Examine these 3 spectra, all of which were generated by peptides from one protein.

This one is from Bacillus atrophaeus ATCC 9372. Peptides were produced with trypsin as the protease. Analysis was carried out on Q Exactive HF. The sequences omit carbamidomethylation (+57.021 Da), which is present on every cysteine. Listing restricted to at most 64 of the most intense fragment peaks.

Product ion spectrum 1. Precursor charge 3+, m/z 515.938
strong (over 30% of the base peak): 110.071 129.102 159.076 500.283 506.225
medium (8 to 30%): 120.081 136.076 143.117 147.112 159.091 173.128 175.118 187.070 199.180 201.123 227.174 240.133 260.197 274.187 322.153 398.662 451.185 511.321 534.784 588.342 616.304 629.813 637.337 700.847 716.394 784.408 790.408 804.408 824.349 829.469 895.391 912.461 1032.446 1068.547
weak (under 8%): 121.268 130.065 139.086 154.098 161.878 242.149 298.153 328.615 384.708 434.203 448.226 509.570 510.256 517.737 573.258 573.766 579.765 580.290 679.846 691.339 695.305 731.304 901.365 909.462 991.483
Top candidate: KWYGVQFHPEVR (prob. 0.99)
Identified fragments: [(175.12, "y_1 +R"), (274.19, "y_2 +V"), (500.28, "y_4 +PE"), (637.34, "y_5 +H"), (784.41, "y_6 +F"), (912.46, "y_7 +Q"), (1068.55, "y_9 +GV"), (534.78, "y_9++"), (616.30, "y_10++ +Y"), (909.46, "b_7"), (448.23, "y_7-NH3++"), (700.85, "y_11-NH3++"), (298.15, "b_2-NH3"), (510.26, "precursor-NH3+++"), (110.07, "Imm-H"), (120.08, "Imm-F"), (136.08, "Imm-Y"), (159.09, "Imm-W")]

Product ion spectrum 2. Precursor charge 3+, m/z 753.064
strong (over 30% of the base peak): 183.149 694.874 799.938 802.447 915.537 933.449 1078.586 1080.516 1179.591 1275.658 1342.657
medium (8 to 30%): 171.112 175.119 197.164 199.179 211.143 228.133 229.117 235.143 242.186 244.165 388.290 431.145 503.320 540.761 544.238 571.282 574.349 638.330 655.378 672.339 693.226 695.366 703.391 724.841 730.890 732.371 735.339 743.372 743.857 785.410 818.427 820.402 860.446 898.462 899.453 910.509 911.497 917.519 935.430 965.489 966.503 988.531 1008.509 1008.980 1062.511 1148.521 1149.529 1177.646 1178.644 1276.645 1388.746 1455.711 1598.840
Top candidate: KIIGNEFIYVFDDEADKLK (prob. 0.99)
Identified fragments: [(388.29, "y_3 +KLK"), (503.32, "y_4 +D"), (574.35, "y_5 +A"), (703.39, "y_6 +E"), (818.43, "y_7 +D"), (933.45, "y_8 +D"), (1080.52, "y_9 +F"), (540.76, "y_9++"), (1179.59, "y_10 +V"), (1342.66, "y_11 +Y"), (1455.71, "y_12 +I"), (1008.51, "y_17++"), (242.19, "b_2 +KI"), (655.38, "b_6"), (802.45, "b_7 +F"), (915.54, "b_8 +I"), (1078.59, "b_9 +Y"), (1177.65, "b_10 +V"), (1062.51, "y_9-H2O"), (785.41, "b_7-NH3"), (171.11, "internal IG"), (1178.64, "b_10 isotope")]

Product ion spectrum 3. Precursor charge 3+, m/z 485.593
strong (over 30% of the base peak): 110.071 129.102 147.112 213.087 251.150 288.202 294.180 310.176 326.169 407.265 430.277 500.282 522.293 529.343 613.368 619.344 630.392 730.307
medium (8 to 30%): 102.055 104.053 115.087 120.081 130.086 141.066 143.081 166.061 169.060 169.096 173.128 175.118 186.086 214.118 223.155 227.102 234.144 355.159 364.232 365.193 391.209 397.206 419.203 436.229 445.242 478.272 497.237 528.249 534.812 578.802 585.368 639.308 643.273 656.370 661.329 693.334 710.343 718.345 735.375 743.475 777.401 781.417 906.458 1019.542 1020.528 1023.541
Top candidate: ANIHIEGTPDLFK (prob. 0.99)
Identified fragments: [(147.11, "y_1 +K"), (294.18, "y_2 +F"), (407.27, "y_3 +L"), (522.29, "y_4 +D"), (619.34, "y_5 +P"), (310.18, "y_5++"), (906.46, "y_8 +EGT"), (1019.54, "y_9 +I"), (578.80, "y_10++ +H"), (186.09, "b_2 +AN"), (436.23, "b_4 +IH"), (735.38, "b_7 +IEG"), (129.10, "y_1-H2O"), (130.09, "y_1-NH3"), (169.06, "b_2-NH3"), (419.20, "b_4-NH3"), (661.33, "b_6-NH3"), (718.35, "b_7-NH3"), (326.17, "internal PDL"), (364.23, "internal IHI"), (365.19, "internal NIH"), (102.06, "Imm-E"), (110.07, "Imm-H"), (120.08, "Imm-F")]
Probable second peptide in the scan: VNPEQAAITVGVVR (3+), giving y_1 175.12, b_2 214.12, y_4 430.28, y_5 529.34, y_6 630.39, b_6 639.31, b_7 710.34, y_7 743.48, b_10 1023.54

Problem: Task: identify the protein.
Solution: GMP synthase [glutamine-hydrolyzing] (guaA, A0ABN3Z535).

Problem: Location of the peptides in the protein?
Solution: ANIHIEGTPDLFK (110-122), KWYGVQFHPEVR (165-176), KIIGNEFIYVFDDEADKLK (300-318).

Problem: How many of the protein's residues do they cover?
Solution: covered=44; length=513 residues; coverage=9%